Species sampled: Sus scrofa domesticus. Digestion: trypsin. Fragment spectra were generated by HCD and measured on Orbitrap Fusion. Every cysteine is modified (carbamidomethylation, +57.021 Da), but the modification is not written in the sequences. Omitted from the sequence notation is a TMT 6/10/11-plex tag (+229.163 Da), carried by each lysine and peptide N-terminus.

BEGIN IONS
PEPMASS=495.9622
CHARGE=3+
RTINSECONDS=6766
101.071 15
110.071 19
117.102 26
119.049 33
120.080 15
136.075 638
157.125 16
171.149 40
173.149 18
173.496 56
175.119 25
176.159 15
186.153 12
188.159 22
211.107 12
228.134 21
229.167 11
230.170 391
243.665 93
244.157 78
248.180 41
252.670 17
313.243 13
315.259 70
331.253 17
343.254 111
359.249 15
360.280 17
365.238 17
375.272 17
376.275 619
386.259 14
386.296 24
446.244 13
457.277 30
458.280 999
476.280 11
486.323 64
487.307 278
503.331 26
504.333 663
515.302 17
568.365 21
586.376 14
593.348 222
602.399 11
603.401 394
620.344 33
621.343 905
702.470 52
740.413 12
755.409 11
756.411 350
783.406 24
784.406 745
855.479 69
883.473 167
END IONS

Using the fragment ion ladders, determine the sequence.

A precursor at m/z 495.9622 with charge 3+ means a neutral mass of 1484.865 Da.

y ions in order from the C-terminus, measured from water plus a proton (19.018):
y1 376.275: +357.257 = K(+229.16)
y2 504.333: +128.058 = Q
y3 603.401: +99.068 = V
y4 702.470: +99.069 = V
From the last y ion to the intact peptide (MH+): 783.40 = a gap of unknown composition

b series, reading in from the N-terminus, initial value a proton (1.007):
b1 343.254: +342.247 = L/I with the terminal +229.16
b2 458.280: +115.026 = D
b3 621.343: +163.063 = Y
b4 784.406: +163.063 = Y
b5 883.473: +99.067 = V
Subtract the last b ion from the whole peptide (MH+, less water): 584.39 = a gap of unknown composition

The peptide IDYYVVQK is the match, with a theoretical mass of 1484.864 Da. Note that the steps do not separate L from I.

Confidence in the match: almost certain
Ion assignments: 101.07 is imm Q; 136.08 is imm Y; 228.13 is int. VQ; 230.17 is intact tag; 244.16 is y2-NH3++; 252.67 is y2++; 315.26 is a1+; 343.25 is b1+; 359.25 is y1-NH3+; 376.28 is y1+; 458.28 is b2+; 486.32 is y2-H2O+; 487.31 is y2-NH3+; 504.33 is y2+; 586.38 is y3-NH3+; 593.35 is a3+; 603.40 is y3+; 621.34 is b3+; 702.47 is y4+; 756.41 is a4+; 784.41 is b4+; 855.48 is a5+; 883.47 is b5+